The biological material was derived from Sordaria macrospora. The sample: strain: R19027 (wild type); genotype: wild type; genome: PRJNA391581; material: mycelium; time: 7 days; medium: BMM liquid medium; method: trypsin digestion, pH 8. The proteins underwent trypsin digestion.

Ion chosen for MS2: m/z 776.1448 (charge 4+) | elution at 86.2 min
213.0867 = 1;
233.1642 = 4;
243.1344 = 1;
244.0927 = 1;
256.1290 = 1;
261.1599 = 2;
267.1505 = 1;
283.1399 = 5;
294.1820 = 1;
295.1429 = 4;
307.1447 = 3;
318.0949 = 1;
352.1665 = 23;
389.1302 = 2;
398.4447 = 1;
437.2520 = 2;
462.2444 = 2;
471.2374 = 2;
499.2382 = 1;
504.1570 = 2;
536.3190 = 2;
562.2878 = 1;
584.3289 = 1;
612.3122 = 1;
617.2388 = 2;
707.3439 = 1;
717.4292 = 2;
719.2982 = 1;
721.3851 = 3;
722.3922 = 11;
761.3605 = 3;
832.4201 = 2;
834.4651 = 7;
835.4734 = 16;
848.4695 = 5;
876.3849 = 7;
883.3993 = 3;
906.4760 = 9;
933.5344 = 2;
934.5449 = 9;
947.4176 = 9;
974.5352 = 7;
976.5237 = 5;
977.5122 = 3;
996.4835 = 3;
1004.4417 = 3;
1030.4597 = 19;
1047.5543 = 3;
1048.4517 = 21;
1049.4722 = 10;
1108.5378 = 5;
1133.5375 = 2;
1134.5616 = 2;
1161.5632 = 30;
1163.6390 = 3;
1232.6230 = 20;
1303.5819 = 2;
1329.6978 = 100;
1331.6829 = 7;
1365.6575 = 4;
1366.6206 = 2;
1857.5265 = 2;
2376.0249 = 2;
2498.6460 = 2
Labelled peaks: internal-IF-CO 233.16, internal-EL 243.13, internal-IF 261.16, internal-FF-CO 267.15, internal-PAN 283.14, internal-FF 295.14, internal-SDD 318.09, internal-FGF 352.17, b4 462.24, y6 717.43, b7 761.36, y7 848.47, b8 876.38, b9 947.42, y8 976.52, b10-H2O 1030.46, y9 1047.55, b10 1048.45, b11 1161.56, y11 1232.62, y12 1329.70, b13 1365.66
Proposed peptide: SAFRPSDDATIFGFFIPANAQMATELKR, 0.90
Modified residues: none
Mass error: +1.9 ppm
Explained intensity: 65%
Species: Sordaria macrospora
Residues the ladder does not order: S1-R4, P5-D7, F12-G13, F14-I16, A18-N19, A23-R28
Probable second peptide in the scan: DADSDLVLADFGIAK, charge 2, m/z 775.39; its peaks: b4 389.13, b5 504.16, b6 617.24, y7 721.39, y9 933.53